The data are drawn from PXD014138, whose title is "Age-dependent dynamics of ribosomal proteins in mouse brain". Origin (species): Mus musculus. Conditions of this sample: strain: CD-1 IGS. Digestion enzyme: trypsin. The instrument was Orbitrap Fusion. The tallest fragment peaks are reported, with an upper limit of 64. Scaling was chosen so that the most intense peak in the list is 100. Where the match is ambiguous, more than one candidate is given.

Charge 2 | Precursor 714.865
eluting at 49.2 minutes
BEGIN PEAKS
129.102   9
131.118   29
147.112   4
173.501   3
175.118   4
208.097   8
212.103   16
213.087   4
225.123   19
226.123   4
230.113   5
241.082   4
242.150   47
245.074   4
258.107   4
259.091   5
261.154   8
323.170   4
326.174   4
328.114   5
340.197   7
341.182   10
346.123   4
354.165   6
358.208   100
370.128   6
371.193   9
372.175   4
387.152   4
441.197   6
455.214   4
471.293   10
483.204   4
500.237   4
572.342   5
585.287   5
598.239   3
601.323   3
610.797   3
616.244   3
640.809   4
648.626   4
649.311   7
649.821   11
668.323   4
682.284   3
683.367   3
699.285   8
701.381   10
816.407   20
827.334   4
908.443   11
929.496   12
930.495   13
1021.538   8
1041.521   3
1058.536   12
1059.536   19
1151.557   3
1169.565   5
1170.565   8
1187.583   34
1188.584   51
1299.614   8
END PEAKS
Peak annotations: 147.11 = y1, 261.15 = y2, 358.21 = y3, 471.29 = y4, 572.34 = y5, 701.38 = y6, 816.41 = y7, 929.50 = y8, 1058.54 = y9, 1187.58 = y10, 242.15 = b2, 371.19 = b3, 500.24 = b4, 129.10 = y1-H2O, 340.20 = y3-H2O, 341.18 = y3-NH3, 683.37 = y6-H2O, 1041.52 = y9-NH3, 1169.57 = y10-H2O, 1170.57 = y10-NH3, 585.29 = y10-H2O++, 649.31 = y11-H2O++, 225.12 = b2-NH3, 354.17 = b3-NH3, 483.20 = b4-NH3, 1151.56 = b10-NH3, 212.10 = internal PN, 230.11 = internal QE-CO, 241.08 = internal EE-H2O, 258.11 = internal QE, 259.09 = internal EE, 328.11 = internal DET-H2O, 346.12 = internal DET, 372.18 = internal EEI, 387.15 = internal QEE, 930.50 = y8 M+1
Top hit: LQEEIDETLPNK, very high, 99%
Formula: C61H101N15O24 | Explained intensity: 65% | Bonds covered: 10 of 11 | From protein: Cytochrome P450 3A41 (Cyp3a41a, Q9JMA7) | Residues: 332-343 | Observed mass: 1427.715 Da | Order not fixed by the main ion series: L1-Q2